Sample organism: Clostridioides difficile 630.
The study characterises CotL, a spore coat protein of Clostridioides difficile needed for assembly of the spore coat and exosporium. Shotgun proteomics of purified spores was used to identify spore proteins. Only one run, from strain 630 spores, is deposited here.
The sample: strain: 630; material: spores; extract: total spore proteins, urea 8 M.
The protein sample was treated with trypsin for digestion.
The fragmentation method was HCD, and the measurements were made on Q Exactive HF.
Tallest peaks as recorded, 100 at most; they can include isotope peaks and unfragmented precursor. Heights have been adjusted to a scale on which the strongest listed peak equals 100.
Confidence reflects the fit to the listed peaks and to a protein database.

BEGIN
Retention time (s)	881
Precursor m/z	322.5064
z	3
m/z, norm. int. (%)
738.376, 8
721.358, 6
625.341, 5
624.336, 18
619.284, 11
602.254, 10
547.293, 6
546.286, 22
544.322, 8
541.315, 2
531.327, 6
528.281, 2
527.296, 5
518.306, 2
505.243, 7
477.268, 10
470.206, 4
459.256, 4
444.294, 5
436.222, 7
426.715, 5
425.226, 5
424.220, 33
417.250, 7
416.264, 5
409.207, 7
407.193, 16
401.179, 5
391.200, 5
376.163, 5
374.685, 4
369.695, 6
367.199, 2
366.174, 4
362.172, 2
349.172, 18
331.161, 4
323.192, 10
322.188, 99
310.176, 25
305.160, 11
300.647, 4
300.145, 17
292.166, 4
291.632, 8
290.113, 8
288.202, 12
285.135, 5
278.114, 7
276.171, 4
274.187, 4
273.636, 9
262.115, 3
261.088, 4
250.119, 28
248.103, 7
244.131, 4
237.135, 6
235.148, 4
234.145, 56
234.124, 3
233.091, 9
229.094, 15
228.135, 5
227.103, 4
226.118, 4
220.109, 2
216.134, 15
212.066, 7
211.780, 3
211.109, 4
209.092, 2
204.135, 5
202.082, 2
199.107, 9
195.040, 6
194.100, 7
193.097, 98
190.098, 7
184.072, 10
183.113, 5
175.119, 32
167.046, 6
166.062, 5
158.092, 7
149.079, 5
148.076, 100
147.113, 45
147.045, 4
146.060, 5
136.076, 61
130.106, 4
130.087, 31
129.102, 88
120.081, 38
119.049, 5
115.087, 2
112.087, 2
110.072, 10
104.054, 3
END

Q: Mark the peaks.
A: imm. F at 120.081; y1-H2O at 129.102; y1-NH3 at 130.087; y1-H2O M+1 at 130.106; y1 at 147.113; b2-NH3 at 211.109; y2-H2O at 216.134; b2 at 228.135; y2 at 234.145; y2 M+1 at 235.148; y3-H2O at 331.161; y3 at 349.172; y6²⁺ at 369.695; int. NNF at 376.163; int. FKD at 391.200; y7²⁺ at 426.715; y4-H2O at 459.256; y4 at 477.268; int. NFKD at 505.243; y5 at 624.336; y5 M+1 at 625.341; y6-NH3 at 721.358; y6 at 738.376

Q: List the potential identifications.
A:
1) INNFKDSK 0.99

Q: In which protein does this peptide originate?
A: (R)-2-hydroxy-4-methylpentanoate CoA-transferase (hadA, Q5U921), residues 388 to 395.

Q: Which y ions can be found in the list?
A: y1, y2, y3, y4, y5, y6 and y7.